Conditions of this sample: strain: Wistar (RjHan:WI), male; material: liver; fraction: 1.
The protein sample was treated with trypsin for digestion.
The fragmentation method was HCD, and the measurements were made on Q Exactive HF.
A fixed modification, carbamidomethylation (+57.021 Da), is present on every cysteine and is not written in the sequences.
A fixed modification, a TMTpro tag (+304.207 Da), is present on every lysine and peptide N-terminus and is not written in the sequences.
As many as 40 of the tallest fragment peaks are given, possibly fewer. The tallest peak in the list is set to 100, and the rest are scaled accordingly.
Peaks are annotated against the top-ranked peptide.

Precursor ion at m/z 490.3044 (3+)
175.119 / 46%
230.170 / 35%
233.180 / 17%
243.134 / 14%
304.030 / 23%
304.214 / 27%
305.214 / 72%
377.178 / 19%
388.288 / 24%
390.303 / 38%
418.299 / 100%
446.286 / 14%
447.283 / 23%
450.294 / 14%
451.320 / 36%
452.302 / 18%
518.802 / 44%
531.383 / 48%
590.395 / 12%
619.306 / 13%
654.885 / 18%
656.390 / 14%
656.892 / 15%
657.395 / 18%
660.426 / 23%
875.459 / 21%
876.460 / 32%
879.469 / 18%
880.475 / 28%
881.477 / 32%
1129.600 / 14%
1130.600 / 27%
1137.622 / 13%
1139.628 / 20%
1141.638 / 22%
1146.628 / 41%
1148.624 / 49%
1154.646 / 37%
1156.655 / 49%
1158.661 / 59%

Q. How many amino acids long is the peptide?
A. 7 amino acid residues.

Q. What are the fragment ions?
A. 451.32 [y1 +K], 304.21 [y2 2+ +R], 418.30 [b1 +I], 531.38 [b2 +L], 660.43 [b3 +E], 590.40 [y2-NH3], 390.30 [a1], 305.21 [whole tag]

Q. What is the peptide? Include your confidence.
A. ILESDRK
Confidence in the match: 0.98